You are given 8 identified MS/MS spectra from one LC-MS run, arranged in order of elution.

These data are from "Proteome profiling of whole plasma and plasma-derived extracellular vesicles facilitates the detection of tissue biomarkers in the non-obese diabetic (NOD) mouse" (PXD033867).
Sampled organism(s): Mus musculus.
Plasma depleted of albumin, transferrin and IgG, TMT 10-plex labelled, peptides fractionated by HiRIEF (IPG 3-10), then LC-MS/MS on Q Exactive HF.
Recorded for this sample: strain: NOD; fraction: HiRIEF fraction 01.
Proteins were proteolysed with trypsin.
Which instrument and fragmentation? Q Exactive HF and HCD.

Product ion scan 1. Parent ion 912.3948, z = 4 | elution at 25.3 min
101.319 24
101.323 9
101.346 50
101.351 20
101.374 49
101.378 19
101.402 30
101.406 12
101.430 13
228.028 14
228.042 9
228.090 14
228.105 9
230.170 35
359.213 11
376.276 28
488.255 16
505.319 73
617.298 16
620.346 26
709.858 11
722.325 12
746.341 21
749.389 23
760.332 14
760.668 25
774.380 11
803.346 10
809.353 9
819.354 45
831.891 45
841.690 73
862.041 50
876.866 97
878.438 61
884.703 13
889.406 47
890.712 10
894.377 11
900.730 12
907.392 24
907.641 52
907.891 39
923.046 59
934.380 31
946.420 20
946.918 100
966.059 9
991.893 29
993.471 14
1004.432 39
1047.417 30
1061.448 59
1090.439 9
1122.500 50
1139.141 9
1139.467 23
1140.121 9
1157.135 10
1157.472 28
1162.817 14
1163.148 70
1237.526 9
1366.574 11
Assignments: y1+ = 376.276 | y2+ = 505.319 | y3+ = 620.346 | y4+ = 749.389 | y5+ = 878.438 | y7+ = 1122.500 | y8+ = 1237.526 | y9+ = 1366.574 | y11++ = 819.354 | y12++ = 876.866 | y13++ = 934.380 | y14++ = 991.893 | y17+++ = 862.041 | b1+ = 359.213 | b2+ = 488.255 | b3+ = 617.298 | b4+ = 746.341 | b6+ = 946.420 | b7+ = 1061.448 | b8++ = 709.858 | b9++ = 774.380 | b10++ = 831.891 | b11++ = 889.406 | b12++ = 946.918 | b13++ = 1004.432 | b15+++ = 760.332 | b16+++ = 803.346 | b17+++ = 841.690 | b18+++ = 884.703 | b19+++ = 923.046 | b20+++ = 966.059 | b22+++ = 1047.417 | b23+++ = 1090.439 | p-H2O++++ = 907.392 | p-NH3++++ = 907.641 | intact tag = 230.170 | b15+++ 13C = 760.668 | p-NH3++++ 13C = 907.891
Best match: [+229.1629]-EEEEAEDK[+229.1629]EDDDDRDEDEDEEDEK[+229.1629] selected as M+2
Match confidence: 0.99
Also possible: none in contention
Theoretical neutral mass: 3643.5385 Da
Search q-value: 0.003
Organism: Mus musculus

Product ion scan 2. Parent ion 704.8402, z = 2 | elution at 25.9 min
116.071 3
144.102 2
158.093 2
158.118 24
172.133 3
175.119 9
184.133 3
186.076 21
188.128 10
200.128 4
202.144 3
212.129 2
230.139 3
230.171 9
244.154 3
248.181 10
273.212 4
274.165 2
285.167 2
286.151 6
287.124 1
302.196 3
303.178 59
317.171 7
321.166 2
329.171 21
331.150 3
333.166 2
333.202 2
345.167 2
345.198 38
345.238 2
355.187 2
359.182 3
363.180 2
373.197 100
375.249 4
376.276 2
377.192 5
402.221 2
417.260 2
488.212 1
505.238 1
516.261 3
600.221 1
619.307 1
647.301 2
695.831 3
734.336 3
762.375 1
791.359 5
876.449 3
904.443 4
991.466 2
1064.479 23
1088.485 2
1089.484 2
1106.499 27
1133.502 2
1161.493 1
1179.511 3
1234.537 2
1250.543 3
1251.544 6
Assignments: y1+ = 175.119 | y2+ = 303.178 | y4+ = 505.238 | y7+ = 762.375 | y10+ = 1064.479 | b1+ = 345.198 | b2+ = 402.221 | b3+ = 516.261 | b4+ = 647.301 | b5+ = 734.336 | b6+ = 791.359 | b7+ = 904.443 | b8+ = 991.466 | b9+ = 1106.499 | y1-NH3+ = 158.093 | y2-H2O+ = 285.167 | y2-NH3+ = 286.151 | y4-NH3+ = 488.212 | y6-H2O++ = 329.171 | b9-H2O+ = 1088.485 | a4+ = 619.307 | a7+ = 876.449 | p-H2O++ = 695.831 | intact tag = 230.171 | b9-H2O+ 13C = 1089.484
Best match: [+229.1629]-N[+0.9840]GNMSGISDQR
Match confidence: 0.99
Also possible: none in contention
Theoretical neutral mass: 1407.6615 Da
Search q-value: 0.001
Organism: Mus musculus

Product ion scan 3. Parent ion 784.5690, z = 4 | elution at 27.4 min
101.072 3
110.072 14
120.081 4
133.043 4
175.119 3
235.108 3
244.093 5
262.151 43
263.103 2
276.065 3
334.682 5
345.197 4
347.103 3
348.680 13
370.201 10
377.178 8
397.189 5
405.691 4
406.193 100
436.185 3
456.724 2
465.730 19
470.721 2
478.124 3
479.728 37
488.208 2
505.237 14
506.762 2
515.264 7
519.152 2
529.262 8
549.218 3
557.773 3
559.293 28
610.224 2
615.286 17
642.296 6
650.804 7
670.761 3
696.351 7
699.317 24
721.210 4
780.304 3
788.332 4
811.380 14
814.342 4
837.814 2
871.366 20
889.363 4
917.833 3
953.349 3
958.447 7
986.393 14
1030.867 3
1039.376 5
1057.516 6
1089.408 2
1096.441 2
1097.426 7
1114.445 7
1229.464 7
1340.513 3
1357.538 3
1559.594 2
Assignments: y1+ = 175.119 | y2+ = 262.151 | y3+ = 377.178 | y4+ = 505.237 | y5+ = 642.296 | y6+ = 699.317 | y7+ = 814.342 | y8+ = 871.366 | y8++ = 436.185 | y9+ = 986.393 | y10+ = 1114.445 | y12+ = 1357.538 | y14+ = 1559.594 | y14++ = 780.304 | y15++ = 837.814 | y16++ = 917.833 | y17++ = 953.349 | y19++ = 1039.376 | b1+ = 345.197 | b3+ = 559.293 | b4+ = 696.351 | b4++ = 348.680 | b5+ = 811.380 | b5++ = 406.193 | b6+ = 958.447 | b6++ = 479.728 | b7+ = 1057.516 | b7++ = 529.262 | b8++ = 557.773 | b9++ = 615.286 | b10++ = 650.804 | b12++ = 788.332 | b14++ = 889.363 | y4-NH3+ = 488.208 | y10-H2O+ = 1096.441 | y10-NH3+ = 1097.426 | y10-NH3++ = 549.218 | y12-NH3+ = 1340.513 | y12-NH3++ = 670.761 | y19-NH3++ = 1030.867 | b5-H2O++ = 397.189 | b6-H2O++ = 470.721 | int. DF-CO = 235.108 | int. DQ = 244.093 | int. DF = 263.103 | int. C[+57.0215]D = 276.065 | int. DAC[+57.0215] = 347.103 | int. C[+57.0215]DSD = 478.124 | imm Q = 101.072 | imm H = 110.072 | imm F = 120.081 | imm C(cam) = 133.043
Best match: [+229.1629]-DVDHDFVGDAC[+57.0215]DSDQDQDGDGHQDSR selected as M+1
Match confidence: 0.99
Also possible: none in contention
Theoretical neutral mass: 3133.2390 Da
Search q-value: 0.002

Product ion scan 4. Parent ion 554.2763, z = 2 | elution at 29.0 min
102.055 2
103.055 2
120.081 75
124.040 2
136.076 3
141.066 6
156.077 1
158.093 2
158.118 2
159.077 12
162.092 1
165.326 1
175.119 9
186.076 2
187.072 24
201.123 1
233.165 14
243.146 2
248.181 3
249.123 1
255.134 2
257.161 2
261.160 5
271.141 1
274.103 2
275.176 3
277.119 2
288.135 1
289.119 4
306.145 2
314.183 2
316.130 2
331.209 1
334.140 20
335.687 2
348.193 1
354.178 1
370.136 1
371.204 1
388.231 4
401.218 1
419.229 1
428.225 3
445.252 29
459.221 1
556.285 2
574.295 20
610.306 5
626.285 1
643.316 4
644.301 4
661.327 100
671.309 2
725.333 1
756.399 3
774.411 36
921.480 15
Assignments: y1+ = 175.119 | y3+ = 331.209 | y4+ = 388.231 | y5+ = 445.252 | y6+ = 574.295 | y7+ = 661.327 | y8+ = 774.411 | y9+ = 921.480 | b2+ = 187.072 | b3+ = 334.140 | y1-NH3+ = 158.093 | y2-NH3+ = 257.161 | y3-NH3+ = 314.183 | y4-NH3+ = 371.204 | y5-NH3+ = 428.225 | y6-H2O+ = 556.285 | y7-H2O+ = 643.316 | y7-NH3+ = 644.301 | y8-H2O+ = 756.399 | b3-H2O+ = 316.130 | a2+ = 159.077 | a3+ = 306.145 | int. LS = 201.123 | int. FL-CO = 233.165 | int. EF-CO = 249.123 | int. FL = 261.160 | int. GGGV = 271.141 | int. SEG = 274.103 | int. EF = 277.119 | int. FLS = 348.193 | imm E = 102.055 | imm F = 120.081
Best match: GEFLSEGGGVR
Match confidence: 0.99
Also possible: none in contention
Theoretical neutral mass: 1106.5356 Da
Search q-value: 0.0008
Organism: Mus musculus

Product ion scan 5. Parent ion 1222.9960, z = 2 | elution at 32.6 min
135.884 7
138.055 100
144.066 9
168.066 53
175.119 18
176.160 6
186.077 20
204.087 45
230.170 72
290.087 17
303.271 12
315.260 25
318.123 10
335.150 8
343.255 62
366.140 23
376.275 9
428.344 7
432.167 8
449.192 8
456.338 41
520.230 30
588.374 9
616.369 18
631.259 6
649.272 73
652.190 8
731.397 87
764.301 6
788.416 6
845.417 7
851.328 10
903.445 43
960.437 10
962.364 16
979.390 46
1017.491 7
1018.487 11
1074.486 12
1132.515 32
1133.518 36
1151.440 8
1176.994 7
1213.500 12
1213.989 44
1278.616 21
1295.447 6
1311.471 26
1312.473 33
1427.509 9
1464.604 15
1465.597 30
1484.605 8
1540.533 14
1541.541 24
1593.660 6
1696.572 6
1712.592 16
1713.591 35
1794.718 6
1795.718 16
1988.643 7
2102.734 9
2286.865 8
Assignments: y1+ = 175.119 | y2+ = 335.150 | y3+ = 449.192 | y4+ = 520.230 | y5+ = 649.272 | y6+ = 764.301 | y7+ = 851.328 | y8+ = 979.390 | y10+ = 1151.440 | y11+ = 1311.471 | y13+ = 1540.533 | y15+ = 1712.592 | b1+ = 343.255 | b2+ = 456.338 | b3+ = 616.369 | b4+ = 731.397 | b5+ = 788.416 | b6+ = 903.445 | b7+ = 1017.491 | b8+ = 1132.515 | b11+ = 1464.604 | b14+ = 1794.718 | y2-NH3+ = 318.123 | y3-NH3+ = 432.167 | y5-H2O+ = 631.259 | y8-NH3+ = 962.364 | a1+ = 315.260 | a2+ = 428.344 | a3+ = 588.374 | intact tag = 230.170 | b7+ 13C = 1018.487 | b8+ 13C = 1133.518 | y11+ 13C = 1312.473 | b11+ 13C = 1465.597 | y13+ 13C = 1541.541 | y15+ 13C = 1713.591 | b14+ 13C = 1795.718
Best match: [+229.1629]-LLC[+57.0215]N[+0.9840]GDNDC[+57.0215]GDQSDEANC[+57.0215]R selected as M+2
Match confidence: 0.90
Also possible: none in contention
Theoretical neutral mass: 2441.9685 Da
Organism: Mus musculus

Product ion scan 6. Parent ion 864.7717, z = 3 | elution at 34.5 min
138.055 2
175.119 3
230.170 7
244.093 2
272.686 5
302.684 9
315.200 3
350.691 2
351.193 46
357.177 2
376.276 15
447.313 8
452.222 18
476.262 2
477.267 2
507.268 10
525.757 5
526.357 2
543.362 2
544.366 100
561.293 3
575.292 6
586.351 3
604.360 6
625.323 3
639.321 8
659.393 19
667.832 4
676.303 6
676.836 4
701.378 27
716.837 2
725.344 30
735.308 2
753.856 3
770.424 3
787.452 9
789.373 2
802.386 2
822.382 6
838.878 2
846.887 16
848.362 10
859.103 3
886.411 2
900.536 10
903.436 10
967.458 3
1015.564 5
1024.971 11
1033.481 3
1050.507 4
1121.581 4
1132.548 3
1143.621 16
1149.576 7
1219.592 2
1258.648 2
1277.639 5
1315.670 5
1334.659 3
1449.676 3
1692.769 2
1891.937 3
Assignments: y1+ = 376.276 | y2+ = 447.313 | y3+ = 544.366 | y3++ = 272.686 | y4+ = 659.393 | y5+ = 787.452 | y6+ = 900.536 | y7+ = 1015.564 | y9+ = 1143.621 | y10+ = 1258.648 | y11+ = 1315.670 | y16+ = 1891.937 | b3+ = 586.351 | b4+ = 701.378 | b4++ = 351.193 | b6+ = 903.436 | b6++ = 452.222 | b7+ = 1050.507 | b7++ = 525.757 | b8+ = 1149.576 | b8++ = 575.292 | b9+ = 1277.639 | b9++ = 639.321 | b10+ = 1334.659 | b10++ = 667.832 | b11+ = 1449.676 | b11++ = 725.344 | b12++ = 753.856 | b13++ = 789.373 | b14+ = 1692.769 | b14++ = 846.887 | b16++ = 967.458 | b17++ = 1024.971 | y3-H2O+ = 526.357 | y5-NH3+ = 770.424 | b6-NH3+ = 886.411 | b7-NH3+ = 1033.481 | b8-NH3+ = 1132.548 | b11-NH3++ = 716.837 | a8+ = 1121.581 | int. QD = 244.093 | int. DLQ = 357.177 | intact tag = 230.170
Best match: [+229.1629]-AREN[+0.9840]SDFVQGN[+0.9840]GADLQDPAK[+229.1629]
Match confidence: 0.99
Also possible: none in contention
Theoretical neutral mass: 2591.2869 Da
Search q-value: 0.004
Organism: Mus musculus

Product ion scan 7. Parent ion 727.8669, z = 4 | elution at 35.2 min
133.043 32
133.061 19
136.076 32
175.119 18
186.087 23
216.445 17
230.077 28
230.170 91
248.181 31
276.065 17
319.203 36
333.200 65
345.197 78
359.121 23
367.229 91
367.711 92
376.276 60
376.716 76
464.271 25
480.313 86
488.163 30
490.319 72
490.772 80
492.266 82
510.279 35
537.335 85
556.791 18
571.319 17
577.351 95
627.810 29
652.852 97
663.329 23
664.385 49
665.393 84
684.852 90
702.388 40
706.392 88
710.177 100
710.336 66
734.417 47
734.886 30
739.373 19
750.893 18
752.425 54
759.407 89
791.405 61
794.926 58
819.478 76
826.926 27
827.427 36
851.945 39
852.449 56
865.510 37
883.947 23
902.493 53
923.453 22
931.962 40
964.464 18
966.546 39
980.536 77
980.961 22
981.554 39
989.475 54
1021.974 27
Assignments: y1+ = 376.276 | y2+ = 490.319 | y5+ = 902.493 | y8++ = 684.852 | y10++ = 791.405 | y11++ = 826.926 | y12++ = 883.947 | b1+ = 367.229 | b2+ = 480.313 | b3+ = 537.335 | b4+ = 665.393 | b4++ = 333.200 | b5+ = 752.425 | b5++ = 376.716 | b6+ = 865.510 | b7+ = 980.536 | b7++ = 490.772 | b9++ = 627.810 | b10++ = 663.329 | y8-CH4SO++ = 652.852 | y10-CH4SO++ = 759.407 | y11-CH4SO++ = 794.926 | y12-CH4SO++ = 851.945 | b5-H2O+ = 734.417 | b5-H2O++ = 367.711 | int. GQ = 186.087 | int. DC[+57.0215] = 276.065 | imm C(cam) = 133.043 | imm Y = 136.076 | intact tag = 230.170 | y11++ 13C = 827.427 | y12-CH4SO++ 13C = 852.449
Best match: [+229.1629]-HLGQSLDC[+57.0215]NANVYM[+15.9949]RPWENK[+229.1629] selected as M+2
Match confidence: 0.95
Also possible: none in contention
Theoretical neutral mass: 2905.4369 Da
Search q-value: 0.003

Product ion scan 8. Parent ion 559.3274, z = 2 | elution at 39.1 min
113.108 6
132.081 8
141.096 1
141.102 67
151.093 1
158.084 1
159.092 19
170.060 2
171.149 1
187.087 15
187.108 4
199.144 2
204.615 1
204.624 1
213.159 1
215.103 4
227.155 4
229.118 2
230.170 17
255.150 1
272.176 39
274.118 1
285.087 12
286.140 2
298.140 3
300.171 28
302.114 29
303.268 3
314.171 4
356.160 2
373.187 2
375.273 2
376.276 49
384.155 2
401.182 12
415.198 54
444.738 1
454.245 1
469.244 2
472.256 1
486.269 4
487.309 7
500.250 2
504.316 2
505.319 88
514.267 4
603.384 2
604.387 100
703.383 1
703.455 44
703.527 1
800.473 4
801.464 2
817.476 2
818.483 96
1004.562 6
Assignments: y1+ = 376.276 | y2+ = 505.319 | y3+ = 604.387 | y4+ = 703.455 | y5+ = 818.483 | y6+ = 1004.562 | b2+ = 300.171 | b3+ = 415.198 | b4+ = 514.267 | y2-H2O+ = 487.309 | y5-H2O+ = 800.473 | y5-NH3+ = 801.464 | a2+ = 272.176 | a4+ = 486.269 | int. VV-CO = 171.149 | int. DV-CO = 187.108 | int. VV = 199.144 | int. DV = 215.103 | int. VE = 229.118 | int. WD-CO = 274.118 | int. WD = 302.114 | int. DVV = 314.171 | int. WDV = 401.182 | int. WDVV = 500.250 | imm W = 159.092 | intact tag = 230.170
Best match: IWDVVEK[+229.1629]
Match confidence: 0.99
Also possible: none in contention
Theoretical neutral mass: 1116.6382 Da
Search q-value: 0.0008